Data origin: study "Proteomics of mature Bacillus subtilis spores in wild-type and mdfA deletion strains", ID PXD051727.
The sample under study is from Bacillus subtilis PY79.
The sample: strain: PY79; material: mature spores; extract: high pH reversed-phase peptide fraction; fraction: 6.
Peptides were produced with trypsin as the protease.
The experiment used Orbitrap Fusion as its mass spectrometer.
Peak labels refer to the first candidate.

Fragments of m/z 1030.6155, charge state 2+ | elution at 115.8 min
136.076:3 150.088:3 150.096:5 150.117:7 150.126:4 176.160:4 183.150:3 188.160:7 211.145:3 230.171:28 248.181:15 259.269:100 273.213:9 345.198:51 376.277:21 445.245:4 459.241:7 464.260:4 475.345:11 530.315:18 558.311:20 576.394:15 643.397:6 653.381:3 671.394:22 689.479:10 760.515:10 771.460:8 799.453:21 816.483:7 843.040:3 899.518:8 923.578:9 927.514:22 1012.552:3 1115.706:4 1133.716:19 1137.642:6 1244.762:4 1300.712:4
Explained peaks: y1 +K(tmt) at 376.277, y2 +V at 475.345, y3 +T at 576.394, y4 +L at 689.479, y5 +A at 760.515, y6 +Y at 923.578, y8 +PL at 1133.716, b1 +(tmt)-N(deam) at 345.198, b3 +GG at 459.241, b4 +V at 558.311, b5 +L at 671.394, b6 +Q at 799.453, b7 +Q at 927.514, b9 +PL at 1137.642, b10 +Y at 1300.712, y8-H2O at 1115.706, b5-H2O at 653.381, a4 at 530.315, a5 at 643.397, a6 at 771.460, a7 at 899.518, internal PL-CO at 183.150, internal PL at 211.145, internal PLYA at 445.245, Imm-Y at 136.076, whole tag at 230.171
Sequences that fit: {"(tmt)-N(deam)GGVLQQPLYALTVK(tmt)": "99%"}
Monoisotopic mass: 2059.2083 Da; Error: +3.9 ppm; Cleavages seen: 12 of 14; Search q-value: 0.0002; From protein: General stress protein Ctc (ctc, P14194); Observed mass: 2059.216 Da; Residues whose order the peaks leave open: P8-L9